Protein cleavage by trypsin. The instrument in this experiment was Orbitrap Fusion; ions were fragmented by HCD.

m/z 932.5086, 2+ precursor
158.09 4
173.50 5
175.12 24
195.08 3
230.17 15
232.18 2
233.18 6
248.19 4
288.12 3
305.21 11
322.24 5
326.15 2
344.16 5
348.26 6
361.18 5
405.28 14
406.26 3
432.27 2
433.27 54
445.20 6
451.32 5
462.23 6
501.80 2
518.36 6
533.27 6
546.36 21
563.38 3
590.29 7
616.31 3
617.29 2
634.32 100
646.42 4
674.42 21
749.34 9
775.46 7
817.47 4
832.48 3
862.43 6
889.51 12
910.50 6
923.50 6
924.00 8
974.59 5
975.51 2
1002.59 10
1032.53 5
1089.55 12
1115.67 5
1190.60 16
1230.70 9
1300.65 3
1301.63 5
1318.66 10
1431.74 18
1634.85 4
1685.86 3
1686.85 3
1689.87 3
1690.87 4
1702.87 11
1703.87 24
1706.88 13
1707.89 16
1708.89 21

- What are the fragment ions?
  158.09 -> y1-NH3+, 175.12 -> y1+, 288.12 -> int. DTA, 305.21 -> whole tag, 344.16 -> y3-NH3+, 361.18 -> y3+, 405.28 -> a1+, 433.27 -> b1+, 445.20 -> y4-NH3+, 462.23 -> y4+, 518.36 -> a2+, 533.27 -> y5+, 546.36 -> b2+, 616.31 -> y6-H2O+, 617.29 -> y6-NH3+, 634.32 -> y6+, 646.42 -> a3+, 674.42 -> b3+, 749.34 -> y7+, 775.46 -> b4+, 832.48 -> b5+, 862.43 -> y8+, 889.51 -> b6+, 923.50 -> precursor-H2O++, 924.00 -> precursor-NH3++, 974.59 -> a7+, 975.51 -> y9+, 1002.59 -> b7+, 1032.53 -> y10+, 1089.55 -> y11+, 1115.67 -> b8+, 1190.60 -> y12+, 1230.70 -> b9+, 1300.65 -> y13-H2O+, 1301.63 -> y13-NH3+, 1318.66 -> y13+, 1431.74 -> y14+

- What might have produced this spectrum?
  * [TMTpro]-QLQTGGIIDTATGER - 0.99

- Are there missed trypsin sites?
  None were missed.

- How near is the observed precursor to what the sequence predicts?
  That is an error of +0.2 ppm, since the calculated m/z is 932.5084.

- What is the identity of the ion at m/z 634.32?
  It is y6+ at m/z 634.32: the last 6 residues (TATGER), charge 1+.

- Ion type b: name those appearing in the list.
  b1, b2, b3, b4, b5, b6, b7, b8 and b9.